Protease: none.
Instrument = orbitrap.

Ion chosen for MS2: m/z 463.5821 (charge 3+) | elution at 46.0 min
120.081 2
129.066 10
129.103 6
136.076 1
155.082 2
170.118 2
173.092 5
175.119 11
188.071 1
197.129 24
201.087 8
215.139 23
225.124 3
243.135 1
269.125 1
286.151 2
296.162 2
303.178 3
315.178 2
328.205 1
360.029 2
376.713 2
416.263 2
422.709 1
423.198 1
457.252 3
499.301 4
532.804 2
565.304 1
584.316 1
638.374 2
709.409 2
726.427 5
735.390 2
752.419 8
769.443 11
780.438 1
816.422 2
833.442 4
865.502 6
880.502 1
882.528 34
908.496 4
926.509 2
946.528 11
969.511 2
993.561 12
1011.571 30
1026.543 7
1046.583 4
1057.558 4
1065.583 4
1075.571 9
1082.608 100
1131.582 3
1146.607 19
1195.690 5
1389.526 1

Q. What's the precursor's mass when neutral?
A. That works out to 1387.724 Da: (m/z − 1.00728) × 3.

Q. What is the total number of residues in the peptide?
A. 11 residues in total.

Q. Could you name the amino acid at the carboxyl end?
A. R (arginine).

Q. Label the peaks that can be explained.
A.
mz,ion
175.119,y1 +R
303.178,y2 +Q
416.263,y3 +I
833.442,y6 +NRM(+15.99)
946.528,y7 +I
1075.571,y8 +E
1146.607,y9 +A
243.135,b2 +EI
286.151,y2-NH3
499.301,y4-CH4SO
769.443,y6-CH4SO
816.422,y6-NH3
882.528,y7-CH4SO
1011.571,y8-CH4SO
1057.558,y8-H2O
1082.608,y9-CH4SO
1195.690,y10-CH4SO
225.124,b2-H2O
296.162,b3-H2O
215.139,a2

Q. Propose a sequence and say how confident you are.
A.
  EIAEINRM(+15.99)IQR | 85%
  EIAELNRM(+15.99)IQR | 15%
Mass alone cannot separate the I and L versions.